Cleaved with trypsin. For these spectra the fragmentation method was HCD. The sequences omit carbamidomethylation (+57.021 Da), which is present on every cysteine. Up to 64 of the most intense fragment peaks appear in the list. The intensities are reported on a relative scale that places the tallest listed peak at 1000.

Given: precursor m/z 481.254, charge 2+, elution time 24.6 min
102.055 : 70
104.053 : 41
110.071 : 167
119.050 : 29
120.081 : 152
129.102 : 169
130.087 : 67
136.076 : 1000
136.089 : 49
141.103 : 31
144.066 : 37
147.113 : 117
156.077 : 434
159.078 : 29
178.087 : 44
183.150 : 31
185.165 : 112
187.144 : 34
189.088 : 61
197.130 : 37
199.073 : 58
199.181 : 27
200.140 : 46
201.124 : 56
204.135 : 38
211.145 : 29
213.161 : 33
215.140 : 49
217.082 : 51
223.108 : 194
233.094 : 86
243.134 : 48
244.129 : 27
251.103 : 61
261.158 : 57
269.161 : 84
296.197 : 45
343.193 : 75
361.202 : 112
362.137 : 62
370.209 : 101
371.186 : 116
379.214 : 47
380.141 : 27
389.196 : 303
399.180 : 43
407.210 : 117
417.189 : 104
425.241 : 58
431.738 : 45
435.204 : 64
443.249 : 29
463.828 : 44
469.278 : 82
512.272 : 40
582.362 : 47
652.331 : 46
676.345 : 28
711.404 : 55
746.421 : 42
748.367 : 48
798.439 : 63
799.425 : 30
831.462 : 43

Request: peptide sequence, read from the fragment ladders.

The precursor at m/z 481.254 with charge 2+ has a neutral mass of 960.493 Da.

y series, reading in from the C-terminus, initial value water plus a proton (19.018):
y1 156.077: +137.059 = H
y2 269.161: +113.084 = L/I
y3 370.209: +101.048 = T
y4 469.278: +99.069 = V
y5 582.362: +113.084 = L/I
y6 711.404: +129.042 = E
y7 798.439: +87.035 = S
Spacing between the final y ion and MH+: 163.06 = Y

Matched peptide: YSEIVTIH. Calculated mass: 960.492 Da. The steps do not tell L from I, so the letters chosen there are not shown by the ladders.

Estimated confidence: 99%
Interpreted peaks: immonium E 102.055 | immonium H 110.071 | immonium Y 136.076 | y1 156.077 | IV-CO internal 185.165 | TI-CO internal 187.144 | SE-CO internal 189.088 | TI-H2O internal 197.130 | SE-H2O internal 199.073 | VT internal 201.124 | IV internal 213.161 | TI internal 215.140 | SE internal 217.082 | a2 223.108 | b2-H2O 233.094 | EI internal 243.134 | b2 251.103 | y2 269.161 | b3-H2O 362.137 | y3 370.209 | EIVT internal 443.249 | y4 469.278 | y5 582.362 | y6 711.404 | y7 798.439